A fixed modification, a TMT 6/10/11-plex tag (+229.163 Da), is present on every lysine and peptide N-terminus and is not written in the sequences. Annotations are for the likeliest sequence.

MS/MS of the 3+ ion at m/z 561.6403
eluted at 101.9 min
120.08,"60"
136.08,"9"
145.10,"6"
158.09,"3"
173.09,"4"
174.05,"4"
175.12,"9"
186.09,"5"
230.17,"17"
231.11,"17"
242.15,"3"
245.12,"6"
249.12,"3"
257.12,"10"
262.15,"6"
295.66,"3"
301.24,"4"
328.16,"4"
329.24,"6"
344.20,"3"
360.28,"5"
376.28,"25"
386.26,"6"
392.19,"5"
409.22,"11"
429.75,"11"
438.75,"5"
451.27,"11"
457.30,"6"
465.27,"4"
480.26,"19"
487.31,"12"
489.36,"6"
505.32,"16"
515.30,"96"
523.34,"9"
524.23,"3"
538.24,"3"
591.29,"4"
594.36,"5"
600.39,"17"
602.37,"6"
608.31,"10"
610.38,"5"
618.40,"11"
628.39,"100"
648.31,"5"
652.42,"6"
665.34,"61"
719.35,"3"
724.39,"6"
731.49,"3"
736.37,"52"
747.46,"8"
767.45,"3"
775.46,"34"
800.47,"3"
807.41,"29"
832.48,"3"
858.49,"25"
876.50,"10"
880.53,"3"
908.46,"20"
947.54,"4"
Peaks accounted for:
| m/z | ion |
|---|---|
| 175.12 | y_1 +R |
| 262.15 | y_2 +S |
| 409.22 | y_3 +F |
| 480.26 | y_4 +A |
| 608.31 | y_5 +Q |
| 665.34 | y_6 +G |
| 736.37 | y_7 +A |
| 807.41 | y_8 +A |
| 908.46 | y_9 +T |
| 329.24 | b_1 +V |
| 386.26 | b_2 +G |
| 515.30 | b_3 +E |
| 628.39 | b_4 +I |
| 775.46 | b_5 +F |
| 876.50 | b_6 +T |
| 947.54 | b_7 +A |
| 158.09 | y_1-NH3 |
| 245.12 | y_2-NH3 |
| 392.19 | y_3-NH3 |
| 591.29 | y_5-NH3 |
| 295.66 | y_5-H2O 2+ |
| 648.31 | y_6-NH3 |
| 719.35 | y_7-NH3 |
| 610.38 | b_4-H2O |
| 858.49 | b_6-H2O |
| 301.24 | a_1 |
| 487.31 | a_3 |
| 600.39 | a_4 |
| 747.46 | a_5 |
| 145.10 | int. TA-CO |
| 173.09 | int. TA |
| 186.09 | int. GQ |
| 231.11 | int. FT-H2O |
| 249.12 | int. FT |
| 257.12 | int. AGQ |
| 328.16 | int. AAGQ |
| 120.08 | F immonium |
| 230.17 | tag ion |
ID: VGEIFTAAGQAFSR (99%)
Mods: only the fixed ones
Formula: C73[13C]4H120N19[15N]O22
Theoretical neutral mass: 1681.8991 Da
Mass error: +0.0 ppm
Measured neutral mass: 1681.899 Da

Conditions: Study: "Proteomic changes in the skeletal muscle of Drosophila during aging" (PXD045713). Sample from Drosophila melanogaster. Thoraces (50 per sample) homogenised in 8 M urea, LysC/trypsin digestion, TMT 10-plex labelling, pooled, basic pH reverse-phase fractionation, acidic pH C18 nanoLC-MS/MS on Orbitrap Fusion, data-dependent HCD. Recorded for this sample: run type: fraction series; strain: w1118; material: thorax (skeletal muscle), male; mixed conditions: age 1 week and 8 weeks; fraction: 12. Proteins were cut into peptides with trypsin. MS/MS on Orbitrap Fusion, fragmentation by HCD.